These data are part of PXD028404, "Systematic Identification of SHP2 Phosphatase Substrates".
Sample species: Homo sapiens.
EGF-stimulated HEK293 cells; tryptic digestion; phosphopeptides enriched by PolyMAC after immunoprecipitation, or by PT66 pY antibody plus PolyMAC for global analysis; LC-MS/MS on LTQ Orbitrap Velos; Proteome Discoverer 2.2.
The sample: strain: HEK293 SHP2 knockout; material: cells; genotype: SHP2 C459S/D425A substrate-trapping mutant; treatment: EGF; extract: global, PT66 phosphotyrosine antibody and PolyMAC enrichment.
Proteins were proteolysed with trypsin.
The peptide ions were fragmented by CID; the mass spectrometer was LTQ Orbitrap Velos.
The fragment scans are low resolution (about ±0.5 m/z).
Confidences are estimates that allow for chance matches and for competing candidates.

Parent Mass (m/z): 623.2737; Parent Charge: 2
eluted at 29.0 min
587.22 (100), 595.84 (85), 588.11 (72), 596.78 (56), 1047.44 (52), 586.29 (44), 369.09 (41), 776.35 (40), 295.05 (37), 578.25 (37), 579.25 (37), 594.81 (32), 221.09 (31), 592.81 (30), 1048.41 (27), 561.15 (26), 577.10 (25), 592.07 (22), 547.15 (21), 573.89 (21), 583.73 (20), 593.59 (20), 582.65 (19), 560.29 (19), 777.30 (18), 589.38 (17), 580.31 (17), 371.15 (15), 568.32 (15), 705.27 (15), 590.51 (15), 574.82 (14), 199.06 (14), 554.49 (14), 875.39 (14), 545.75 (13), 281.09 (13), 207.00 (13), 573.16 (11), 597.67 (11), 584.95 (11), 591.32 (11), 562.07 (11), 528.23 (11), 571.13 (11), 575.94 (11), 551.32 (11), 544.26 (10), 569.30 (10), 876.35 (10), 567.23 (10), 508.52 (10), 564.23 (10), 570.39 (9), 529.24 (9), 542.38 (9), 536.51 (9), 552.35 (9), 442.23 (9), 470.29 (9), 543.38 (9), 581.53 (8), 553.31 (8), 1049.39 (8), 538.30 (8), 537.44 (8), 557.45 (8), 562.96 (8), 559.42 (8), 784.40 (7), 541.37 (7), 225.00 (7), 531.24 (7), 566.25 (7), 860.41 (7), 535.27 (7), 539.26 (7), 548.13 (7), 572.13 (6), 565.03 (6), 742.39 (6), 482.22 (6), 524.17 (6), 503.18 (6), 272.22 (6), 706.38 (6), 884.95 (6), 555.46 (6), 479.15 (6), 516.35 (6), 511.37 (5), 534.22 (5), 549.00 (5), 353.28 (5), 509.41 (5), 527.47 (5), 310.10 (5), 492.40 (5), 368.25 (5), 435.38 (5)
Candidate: VVGDVAY[Phospho]DEAK (confidence 0.90)
Explained intensity: 15%; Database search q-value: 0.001; Protein match: C-1-tetrahydrofolate synthase, cytoplasmic (MTHFD1, P11586); Species: Homo sapiens; Neutral mass: 1244.533 Da
Peak assignments: 1047.44 -> y(9), 776.35 -> y(6), 1048.41 -> y(9)+i, 573.89 -> y(10)(2+), 777.30 -> y(6)+i, 371.15 -> b(4), 705.27 -> y(5), 199.06 -> b(2), 875.39 -> y(7), 470.29 -> b(5), 784.40 -> b(7), 541.37 -> b(6), 706.38 -> y(5)+i